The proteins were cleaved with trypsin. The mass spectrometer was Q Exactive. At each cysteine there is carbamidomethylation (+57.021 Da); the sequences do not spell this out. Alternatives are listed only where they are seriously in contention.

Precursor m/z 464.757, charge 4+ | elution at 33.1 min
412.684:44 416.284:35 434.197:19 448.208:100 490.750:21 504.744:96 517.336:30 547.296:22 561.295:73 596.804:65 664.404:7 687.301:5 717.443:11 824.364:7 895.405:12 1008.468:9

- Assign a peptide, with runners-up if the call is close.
  DGQTREHALLAFTLGVK
Assignment confidence: 99%

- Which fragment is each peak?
  b(7)^2+ = 412.684; y(4) = 416.284; b(8)^2+ = 448.208; b(9)^2+ = 504.744; y(5) = 517.336; b(10)^2+ = 561.295; b(11)^2+ = 596.804; y(6) = 664.404; b(6) = 687.301; y(7)-H2O = 717.443; b(7) = 824.364; b(8) = 895.405; b(9) = 1008.468

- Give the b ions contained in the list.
  b6, b7, b8, b9, b10 and b11.

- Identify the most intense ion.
  m/z 448.208, ion b(8)^2+, the first 8 residues (DGQTREHA), charge 2+.

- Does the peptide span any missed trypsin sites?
  Number missed: 1, directly after R5.